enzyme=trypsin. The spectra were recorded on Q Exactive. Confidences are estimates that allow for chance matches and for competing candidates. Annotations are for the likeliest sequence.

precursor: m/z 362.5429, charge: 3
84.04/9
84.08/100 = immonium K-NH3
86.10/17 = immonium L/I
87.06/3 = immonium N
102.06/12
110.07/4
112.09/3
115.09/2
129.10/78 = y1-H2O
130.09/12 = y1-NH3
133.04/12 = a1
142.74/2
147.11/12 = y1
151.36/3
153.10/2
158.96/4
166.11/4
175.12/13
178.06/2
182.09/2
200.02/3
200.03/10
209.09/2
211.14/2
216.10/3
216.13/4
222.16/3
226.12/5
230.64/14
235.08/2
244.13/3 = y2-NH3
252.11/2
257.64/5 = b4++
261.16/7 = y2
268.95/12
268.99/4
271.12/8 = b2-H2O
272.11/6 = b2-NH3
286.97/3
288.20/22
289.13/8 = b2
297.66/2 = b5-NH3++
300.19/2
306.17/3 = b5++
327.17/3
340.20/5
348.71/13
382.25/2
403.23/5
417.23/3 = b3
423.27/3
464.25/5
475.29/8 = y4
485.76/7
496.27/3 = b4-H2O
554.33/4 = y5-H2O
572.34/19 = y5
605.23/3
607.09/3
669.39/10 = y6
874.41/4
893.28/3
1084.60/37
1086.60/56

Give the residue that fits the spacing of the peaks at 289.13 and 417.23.
Subtraction gives 128.10, which matches the residue mass of lysine (K) (128.09).

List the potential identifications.
C[+57.0215]KKPPLTNK
Match confidence: very high